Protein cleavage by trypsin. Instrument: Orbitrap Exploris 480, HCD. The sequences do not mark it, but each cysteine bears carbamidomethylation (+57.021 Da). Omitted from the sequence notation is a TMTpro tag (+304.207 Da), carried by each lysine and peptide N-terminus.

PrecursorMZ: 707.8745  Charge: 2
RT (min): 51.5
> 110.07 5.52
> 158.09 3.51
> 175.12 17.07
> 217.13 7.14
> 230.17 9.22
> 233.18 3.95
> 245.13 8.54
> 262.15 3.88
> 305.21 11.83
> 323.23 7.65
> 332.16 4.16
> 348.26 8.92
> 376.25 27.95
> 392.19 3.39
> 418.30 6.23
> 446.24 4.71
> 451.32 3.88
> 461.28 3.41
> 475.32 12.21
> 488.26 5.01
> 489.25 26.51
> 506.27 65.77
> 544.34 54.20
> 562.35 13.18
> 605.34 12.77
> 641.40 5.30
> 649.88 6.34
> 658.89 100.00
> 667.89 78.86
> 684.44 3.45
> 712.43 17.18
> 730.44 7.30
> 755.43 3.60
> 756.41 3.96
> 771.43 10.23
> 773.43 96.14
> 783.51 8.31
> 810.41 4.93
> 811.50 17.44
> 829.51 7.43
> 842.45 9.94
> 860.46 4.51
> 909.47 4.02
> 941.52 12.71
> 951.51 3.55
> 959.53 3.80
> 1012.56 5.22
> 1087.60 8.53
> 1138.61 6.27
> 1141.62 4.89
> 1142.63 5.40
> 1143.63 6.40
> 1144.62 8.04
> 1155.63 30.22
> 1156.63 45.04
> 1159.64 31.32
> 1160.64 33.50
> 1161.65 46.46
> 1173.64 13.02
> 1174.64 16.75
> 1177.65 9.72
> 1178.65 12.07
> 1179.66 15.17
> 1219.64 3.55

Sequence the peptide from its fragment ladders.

With m/z 707.8745 and charge 2+, the precursor has a neutral mass of 1413.734 Da.

y series, reading in from the C-terminus, initial value water plus a proton (19.018):
y1 175.12: +156.10 = R
y2 262.15: +87.03 = S
y4 506.27: +244.12 = possibly F + P, or L/I + M (order not shown)
y5 605.34: +99.07 = V
y7 773.43: +168.09 = possibly A + P (order not shown)
Remaining mass between the last y ion and MH+: 641.31 = unidentified residues

b series, N-terminal end first, starting from the mass of a proton (1.007):
b1 376.25: +375.24 = A with the terminal +304.21
b2 475.32: +99.07 = V
b(n) 810.41: +335.09 = unidentified residues
b(n) 909.47: +99.06 = V

Given the precursor mass, the b ion at 475.32 and the y ion at 773.43 break bonds that are 167.00 apart: S(+79.97)

The steps fix AVS[Phospho][168.09]V[244.12]SR, where a mass stands for residues that they leave open.

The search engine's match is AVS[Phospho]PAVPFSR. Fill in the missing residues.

Gap 168.09 -> PA (168.090)
Gap 244.12 -> PF (244.121)
Total: 1413.734 Da calculated, 1413.734 Da from the precursor.

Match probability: 99%
Annotated peaks:
158.09 y1-NH3
175.12 y1
245.13 y2-NH3
262.15 y2
305.21 whole tag
332.16 internal-PFS
348.26 a1
376.25 b1
392.19 y3-NH3
475.32 b2
488.26 y4-H2O
489.25 y4-NH3
506.27 y4
544.34 b3-H3PO4
605.34 y5
641.40 b4-H3PO4
658.89 precursor-H3PO4++
712.43 b5-H3PO4
755.43 y7-H2O
756.41 y7-NH3
773.43 y7
810.41 b5
811.50 b6-H3PO4
842.45 y8-H3PO4
909.47 b6
941.52 y9-H3PO4